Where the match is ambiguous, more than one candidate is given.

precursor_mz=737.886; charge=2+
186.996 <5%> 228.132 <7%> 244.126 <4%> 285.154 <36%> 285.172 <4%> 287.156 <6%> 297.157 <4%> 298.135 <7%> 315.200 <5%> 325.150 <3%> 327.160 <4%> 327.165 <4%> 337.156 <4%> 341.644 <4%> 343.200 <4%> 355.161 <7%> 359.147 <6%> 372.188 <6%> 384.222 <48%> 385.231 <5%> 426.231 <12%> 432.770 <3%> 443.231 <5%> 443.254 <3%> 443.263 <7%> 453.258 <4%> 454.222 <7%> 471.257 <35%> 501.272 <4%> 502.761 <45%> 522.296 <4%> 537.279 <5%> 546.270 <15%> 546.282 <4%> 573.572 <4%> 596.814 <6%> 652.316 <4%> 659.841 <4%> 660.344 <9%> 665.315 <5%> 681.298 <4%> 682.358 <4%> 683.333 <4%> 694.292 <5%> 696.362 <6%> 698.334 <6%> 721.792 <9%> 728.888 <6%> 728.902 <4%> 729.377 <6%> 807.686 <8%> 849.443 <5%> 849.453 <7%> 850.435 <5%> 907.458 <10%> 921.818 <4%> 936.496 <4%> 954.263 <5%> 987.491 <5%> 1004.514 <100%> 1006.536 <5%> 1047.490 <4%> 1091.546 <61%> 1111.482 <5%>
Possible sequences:
1. GVQVSPPNENVVVH 0.90
Molecular formula: C64H103N19O21 | Intensity explained: 61% | Cleavages seen: 6 of 13 | Measured neutral mass: 1473.757 Da | Residues the ladder does not order: G1-V2, P7-N8, E9-H14
Annotation:
228.13 int. VQ
285.15 b3
384.22 b4
443.26 a5
454.22 b5-NH3
471.26 b5
502.76 y9 2+
537.28 y10-H2O 2+
546.28 y10 2+
659.84 y12 2+
696.36 y6
728.89 precursor-H2O 2+
729.38 precursor-NH3 2+
907.46 y8
987.49 y9-NH3
1004.51 y9
1091.55 y10

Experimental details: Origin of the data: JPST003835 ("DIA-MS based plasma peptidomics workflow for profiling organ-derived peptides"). Sample organism: Mus musculus. Sample details: material: pancreas; extract: endogenous peptide extract. Proteolytic digestion was not part of the sample preparation. These spectra were measured on timsTOF HT.